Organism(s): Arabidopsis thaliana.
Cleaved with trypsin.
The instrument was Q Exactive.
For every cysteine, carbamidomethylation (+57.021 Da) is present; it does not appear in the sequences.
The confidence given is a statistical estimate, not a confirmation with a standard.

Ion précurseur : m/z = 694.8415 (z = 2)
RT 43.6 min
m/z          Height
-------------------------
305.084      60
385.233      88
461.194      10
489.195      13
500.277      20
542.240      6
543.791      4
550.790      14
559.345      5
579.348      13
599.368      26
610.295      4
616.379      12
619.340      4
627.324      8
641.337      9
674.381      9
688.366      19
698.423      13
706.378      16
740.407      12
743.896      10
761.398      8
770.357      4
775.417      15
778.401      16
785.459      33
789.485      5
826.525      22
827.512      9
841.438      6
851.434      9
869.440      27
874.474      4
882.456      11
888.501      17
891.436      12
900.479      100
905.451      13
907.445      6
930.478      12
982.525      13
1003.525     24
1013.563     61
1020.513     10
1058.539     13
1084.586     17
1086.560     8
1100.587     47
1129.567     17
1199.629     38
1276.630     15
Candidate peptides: {"[+42.0106]-M[+15.9949]DAIDSVVDPLR": "99%"}
PTMs: acetylation on the N-terminus and oxidation on M1 | Molecular formula: C58H97N15O22S | Error: +2.2 ppm | Intensity explained: 38% | Cleavages seen: 7 of 11 | Precursor neutral mass: 1387.668 Da | Order taken from the database: D9-R12
Assigned peaks: b2 at 305.084, b4 at 489.195, y4 at 500.277, y6 at 698.423, y7 at 785.459, y8-H2O at 882.456, y8 at 900.479, y9 at 1013.563, y10 at 1084.586, y11 at 1199.629
Apparently also in the isolation window: KFETLSYLPDLTDVELAK/3 at m/z 694.71, with y5 at 559.345, b6 at 706.378, y7 at 775.417, b7 at 869.440, y8 at 888.501, b8 at 982.525, y9 at 1003.525, y10 at 1100.587